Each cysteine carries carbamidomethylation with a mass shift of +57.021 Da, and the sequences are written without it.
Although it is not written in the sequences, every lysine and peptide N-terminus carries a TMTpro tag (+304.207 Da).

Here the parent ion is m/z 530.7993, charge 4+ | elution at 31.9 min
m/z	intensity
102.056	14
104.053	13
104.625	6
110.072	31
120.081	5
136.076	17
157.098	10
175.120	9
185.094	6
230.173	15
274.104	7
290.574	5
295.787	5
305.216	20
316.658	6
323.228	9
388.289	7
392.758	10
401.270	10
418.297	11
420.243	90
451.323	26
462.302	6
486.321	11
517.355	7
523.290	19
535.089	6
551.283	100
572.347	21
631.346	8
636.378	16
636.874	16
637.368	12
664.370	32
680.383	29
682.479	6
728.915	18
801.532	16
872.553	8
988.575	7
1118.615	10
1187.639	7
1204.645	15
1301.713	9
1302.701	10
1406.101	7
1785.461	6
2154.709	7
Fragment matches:
- b2, 551.28
- b1, 420.24
- b3, 664.37
- y10²⁺, 680.38
- y8²⁺, 572.35
- tag ion, 305.22
- a2, 523.29
- y11²⁺, 728.92
- y4, 801.53
- y9²⁺, 636.87
- a3, 636.38
- immonium E, 102.06
- immonium M, 104.05
- y6²⁺, 486.32
- y4-NH3²⁺, 392.76
- y4²⁺, 401.27
- PS-CO internal, 157.10
- y1, 175.12
- SEG internal, 274.10
- PS internal, 185.09
Suggested sequence: DMLPSEGDVAPPKR
How sure: 99%
Competing matches: none
Modified residues: only the fixed ones; Formula: C80[13C]14H156N20[15N]4O28S; Monoisotopic mass: 2119.1593 Da; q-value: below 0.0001; Protein match: Capping protein inhibiting regulator of actin like (Cracdl, E9Q3M9); Organism: Mus musculus; Observed mass: 2119.168 Da

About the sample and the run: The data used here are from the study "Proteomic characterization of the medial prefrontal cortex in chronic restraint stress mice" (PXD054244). Species sampled: Mus musculus. Recorded for this sample: material: medial prefrontal cortex. Proteins were proteolysed with trypsin. The instrument in this experiment was Orbitrap Fusion Lumos.